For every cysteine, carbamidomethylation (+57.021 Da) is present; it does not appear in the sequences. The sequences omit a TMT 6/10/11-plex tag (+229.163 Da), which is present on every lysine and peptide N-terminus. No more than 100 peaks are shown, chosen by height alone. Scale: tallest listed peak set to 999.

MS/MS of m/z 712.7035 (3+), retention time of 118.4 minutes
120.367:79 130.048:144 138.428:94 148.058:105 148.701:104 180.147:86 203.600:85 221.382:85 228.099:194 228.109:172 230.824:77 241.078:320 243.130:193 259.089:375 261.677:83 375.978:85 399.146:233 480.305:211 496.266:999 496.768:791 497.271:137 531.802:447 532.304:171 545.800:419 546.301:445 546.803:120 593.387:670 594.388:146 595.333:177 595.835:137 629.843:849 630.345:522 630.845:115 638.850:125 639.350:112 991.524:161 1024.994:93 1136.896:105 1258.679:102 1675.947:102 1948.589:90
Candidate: LHLPADDVVSIIEEVEE (confidence 0.90)
PTMs: only the fixed ones; Formula: C92[13C]4H155N20[15N]O33; Precursor error: -14.7 ppm; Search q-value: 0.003; Observed mass: 2135.089 Da; Specificity: one end was not made by the enzyme; Order not fixed by the main ion series: L1-H2, P4-D7, I11-E16
Fragment assignments: 148.058 (y1), 480.305 (b2), 593.387 (b3), 991.524 (b7), 496.266 (b7(2+)), 545.800 (b8(2+)), 595.333 (b9(2+)), 638.850 (b10(2+)), 130.048 (y1-18), 259.089 (y2-18), 1258.679 (b10-18), 629.843 (b10-18(2+)), 243.130 (int IE), 399.146 (int PADD), 496.768 (b7(2+)+i), 497.271 (b7(2+)+2i), 546.301 (b8(2+)+i), 546.803 (b8(2+)+2i), 594.388 (b3+i), 595.835 (b9(2+)+i), 630.345 (b10-18(2+)+i), 630.845 (b10-18(2+)+2i), 639.350 (b10(2+)+i)

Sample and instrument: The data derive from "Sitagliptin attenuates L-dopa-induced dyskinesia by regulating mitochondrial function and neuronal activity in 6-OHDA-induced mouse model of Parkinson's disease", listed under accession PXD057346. Material from Mus musculus was analysed. Sample conditions: run type: fraction series; material: striatum; mixed conditions: vehicle + L-dopa and sitagliptin + L-dopa; fraction: fraction 07. Cleavage enzyme: trypsin. The measurements used Orbitrap Exploris 240 as the mass spectrometer and HCD for fragmentation.